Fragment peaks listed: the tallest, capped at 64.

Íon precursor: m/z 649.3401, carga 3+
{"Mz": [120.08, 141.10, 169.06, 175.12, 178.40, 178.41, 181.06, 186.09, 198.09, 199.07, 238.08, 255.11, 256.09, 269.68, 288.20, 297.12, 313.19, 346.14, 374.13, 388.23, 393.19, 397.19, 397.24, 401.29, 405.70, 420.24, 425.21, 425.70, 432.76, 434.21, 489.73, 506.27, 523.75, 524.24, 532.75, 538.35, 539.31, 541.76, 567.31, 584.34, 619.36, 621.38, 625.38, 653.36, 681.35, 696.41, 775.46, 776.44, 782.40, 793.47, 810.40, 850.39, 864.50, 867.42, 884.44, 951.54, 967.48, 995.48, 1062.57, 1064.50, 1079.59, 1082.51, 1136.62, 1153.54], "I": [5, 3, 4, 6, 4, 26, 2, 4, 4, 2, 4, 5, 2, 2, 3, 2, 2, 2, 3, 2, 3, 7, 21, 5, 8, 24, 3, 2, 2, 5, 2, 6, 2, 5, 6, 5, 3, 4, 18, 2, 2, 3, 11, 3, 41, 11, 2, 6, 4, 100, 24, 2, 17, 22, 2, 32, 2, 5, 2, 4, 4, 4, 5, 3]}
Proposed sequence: [TMTpro]-DFNEGQSAPASHLIR
Posterior probability: 0.99
Other candidates: none close
PTMs: a TMTpro tag on the N-terminus | Chemical formula: C78[13C]7H133N23[15N]2O27 | Theoretical neutral mass: 1944.9978 Da | Matched intensity: 78% | From protein: Tumor protein p73 (TP73, O15350) | Organism: Homo sapiens | Neutral mass: 1944.998 Da | Stretches of unproven order: none
Peak labels: imm F 120.08 | y1 175.12 | int. GQ 186.09 | y4²⁺ 269.68 | y2 288.20 | y5²⁺ 313.19 | y7-H2O²⁺ 388.23 | int. PASH 393.19 | y7²⁺ 397.24 | y3 401.29 | b1 420.24 | y8²⁺ 432.76 | int. PASHL 506.27 | y4 538.35 | a2 539.31 | b2 567.31 | int. PASHLI 619.36 | y5 625.38 | a3 653.36 | b3 681.35 | y6 696.41 | y7-H2O 775.46 | y7-NH3 776.44 | a4 782.40 | y7 793.47 | b4 810.40 | b5-NH3 850.39 | y8 864.50 | b5 867.42 | y9 951.54 | a6 967.48 | b6 995.48 | y10-NH3 1062.57 | b7-H2O 1064.50 | y10 1079.59 | b7 1082.51 | y11 1136.62 | b8 1153.54

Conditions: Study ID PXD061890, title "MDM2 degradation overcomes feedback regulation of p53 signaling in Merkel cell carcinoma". This sample is of Homo sapiens origin. Protease: trypsin. Instrument: Orbitrap Fusion Lumos (fragmentation by HCD).